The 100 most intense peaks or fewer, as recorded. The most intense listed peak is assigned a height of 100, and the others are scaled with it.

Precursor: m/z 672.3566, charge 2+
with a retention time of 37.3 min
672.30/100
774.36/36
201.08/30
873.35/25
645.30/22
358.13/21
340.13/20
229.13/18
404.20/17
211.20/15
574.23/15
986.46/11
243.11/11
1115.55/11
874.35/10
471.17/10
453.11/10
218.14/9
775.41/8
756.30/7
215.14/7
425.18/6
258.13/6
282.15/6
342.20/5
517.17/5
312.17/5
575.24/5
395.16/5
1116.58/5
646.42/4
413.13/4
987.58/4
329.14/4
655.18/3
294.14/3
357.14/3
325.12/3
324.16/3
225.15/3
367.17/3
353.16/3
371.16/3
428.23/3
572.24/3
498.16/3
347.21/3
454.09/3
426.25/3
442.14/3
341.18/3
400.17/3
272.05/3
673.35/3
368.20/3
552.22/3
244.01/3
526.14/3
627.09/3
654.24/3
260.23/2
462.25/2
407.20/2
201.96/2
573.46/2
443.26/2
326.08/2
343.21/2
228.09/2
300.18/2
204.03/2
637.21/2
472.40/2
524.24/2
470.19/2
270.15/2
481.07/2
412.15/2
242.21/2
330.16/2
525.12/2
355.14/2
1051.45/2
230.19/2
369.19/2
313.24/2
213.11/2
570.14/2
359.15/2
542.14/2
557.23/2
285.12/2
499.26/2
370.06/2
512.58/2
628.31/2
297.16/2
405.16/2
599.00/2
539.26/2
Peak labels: 218.14 y2 +AK, 347.21 y3 +E, 404.20 y4 +G, 517.17 y5 +I, 574.23 y6 +G, 645.30 y7 +A, 774.36 y8 +E, 873.35 y9 +V, 986.46 y10 +L, 1115.55 y11 +E, 229.13 b2 +EV, 358.13 b3 +E, 471.17 b4 +L, 329.14 y3-H2O, 557.23 y6-NH3, 340.13 b3-H2O, 453.11 b4-H2O, 552.22 b5-H2O, 201.08 a2, 359.15 b3 13C, 405.16 y4 13C, 454.09 b4-H2O 13C, 575.24 y6 13C, 646.42 y7 13C, 775.41 y8 13C, 874.35 y9 13C, 987.58 y10 13C, 1116.58 y11 13C
Suggested sequence: EVELVEAGIGEAK
P(correct): 99%
Lower-ranked matches: n/a
PTMs: none
Theoretical neutral mass: 1342.6980 Da
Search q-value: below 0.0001
Neutral mass: 1342.699 Da
Residues whose order the peaks leave open: E1-V2, A12-K13

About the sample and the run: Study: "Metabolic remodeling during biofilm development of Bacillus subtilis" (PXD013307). Sample organism: Bacillus subtilis subsp. subtilis NCIB 3610 = ATCC 6051 = DSM 10. Conditions of this sample: strain: NCIB 3610; material: pellicle biofilm cells; time: 28 h. Digest: trypsin. Frag. method: HCD. Fragment tolerance: 0.5 m/z.